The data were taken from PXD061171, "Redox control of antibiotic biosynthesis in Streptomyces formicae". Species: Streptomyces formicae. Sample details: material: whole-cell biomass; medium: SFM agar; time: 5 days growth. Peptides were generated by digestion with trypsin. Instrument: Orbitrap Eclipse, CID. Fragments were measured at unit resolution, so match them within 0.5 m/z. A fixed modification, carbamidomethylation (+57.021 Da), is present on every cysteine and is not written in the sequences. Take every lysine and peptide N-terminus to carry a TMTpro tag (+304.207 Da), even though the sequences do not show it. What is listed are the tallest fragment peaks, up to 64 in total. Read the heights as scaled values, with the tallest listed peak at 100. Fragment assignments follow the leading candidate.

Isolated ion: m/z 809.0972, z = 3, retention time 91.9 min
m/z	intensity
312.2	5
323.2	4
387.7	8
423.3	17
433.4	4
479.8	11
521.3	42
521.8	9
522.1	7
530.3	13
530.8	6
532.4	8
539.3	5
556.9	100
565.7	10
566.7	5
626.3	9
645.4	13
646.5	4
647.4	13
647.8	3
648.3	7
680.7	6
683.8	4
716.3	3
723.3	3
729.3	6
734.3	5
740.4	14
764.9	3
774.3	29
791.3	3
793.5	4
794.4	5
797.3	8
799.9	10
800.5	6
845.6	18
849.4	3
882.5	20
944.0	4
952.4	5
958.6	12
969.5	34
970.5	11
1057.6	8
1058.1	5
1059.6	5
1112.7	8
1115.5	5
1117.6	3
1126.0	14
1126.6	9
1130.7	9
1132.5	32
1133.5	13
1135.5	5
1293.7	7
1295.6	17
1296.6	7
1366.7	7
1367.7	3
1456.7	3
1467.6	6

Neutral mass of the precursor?
The m/z less the proton mass (1.00728), all multiplied by 3, is 2424.270 Da.

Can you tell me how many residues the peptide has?
Residues: 19.

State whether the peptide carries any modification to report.
Nope.

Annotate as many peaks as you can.
312.2 -> y2 +HR | 539.3 -> y4 +NI | 626.3 -> y5 +S | 740.4 -> y6 +N | 882.5 -> y8 +AA | 969.5 -> y9 +S | 1132.5 -> y10 +Y | 1295.6 -> y11 +Y | 1366.7 -> y12 +A | 683.8 -> y12^2+ | 1467.6 -> y13 +T | 734.3 -> y13^2+ | 433.4 -> b1 +Q | 532.4 -> b2 +V | 645.4 -> b3 +I | 387.7 -> b4^2+ +E | 845.6 -> b5 +A | 423.3 -> b5^2+ | 958.6 -> b6 +L | 479.8 -> b6^2+ | 1059.6 -> b7 +T | 530.3 -> b7^2+ | 1130.7 -> b8 +A | 1293.7 -> b9 +Y | 647.4 -> b9^2+ | 1456.7 -> b10 +Y | 944.0 -> b15^2+ | 1057.6 -> b17^2+ +NI | 1126.0 -> b18^2+ +H | 521.3 -> y4-18 | 794.4 -> y7-17 | 952.4 -> y9-17 | 1115.5 -> y10-17 | 1112.7 -> b8-18 | 646.5 -> b3 isotope | 970.5 -> y9 isotope | 1133.5 -> y10 isotope | 1296.6 -> y11 isotope | 1367.7 -> y12 isotope

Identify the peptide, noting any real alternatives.
QVIEALTAYYSAANSNIHR
Probability correct: 0.99
Runners-up: none close

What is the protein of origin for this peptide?
cysteine desulfurase (KY5_2745, A0A291Q8G7), residues 72 to 90.

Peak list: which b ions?
b1, b2, b3, b4, b5, b6, b7, b8, b9, b10, b15, b17 and b18.

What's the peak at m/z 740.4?
You are looking at y6 at m/z 740.4, which corresponds to the last 6 residues (NSNIHR), charge 1+.